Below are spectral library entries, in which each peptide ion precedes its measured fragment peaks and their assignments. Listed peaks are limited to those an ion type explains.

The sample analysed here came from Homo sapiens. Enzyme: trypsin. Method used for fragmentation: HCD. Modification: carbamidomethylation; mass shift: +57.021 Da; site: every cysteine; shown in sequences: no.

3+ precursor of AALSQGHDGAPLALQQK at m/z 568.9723
101.072	34	imm. Q
110.072	70	imm. H
115.087	82	a2
129.103	100	y1-H2O
130.087	37	y1-NH3
143.082	53	b2
147.113	51	y1
183.150	31	internal PL-CO
211.144	28	internal PL
257.161	19	y2-H2O
258.145	26	y2-NH3
275.172	27	y2
385.221	18	y3-H2O
386.202	22	y3-NH3
399.249	60	y7++
516.315	35	y4
587.352	82	y5
617.831	18	y12++
700.437	31	y6
725.377	72	y14++
781.920	59	y15++
797.490	69	y7
837.387	19	b9
908.423	54	b10
1040.581	19	y10
Est. probability: 99%

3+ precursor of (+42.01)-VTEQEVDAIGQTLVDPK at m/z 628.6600
114.091	13	a1
129.102	11	y1-H2O
142.086	7	b1
147.113	7	y1
186.087	4	internal GQ
203.103	8	internal TE-CO
213.087	8	internal DP
225.123	16	b2-H2O
226.155	15	y2-H2O
231.097	17	internal TE
240.097	11	internal EQ-H2O
243.134	9	b2
244.165	100	y2
258.109	11	internal EQ
300.154	6	internal DAI
354.166	8	b3-H2O
359.192	12	y3
458.261	9	y4
488.198	8	internal TEQE
571.343	8	y5
672.390	17	y6
728.343	10	b6
857.473	24	y8
Est. probability: 99%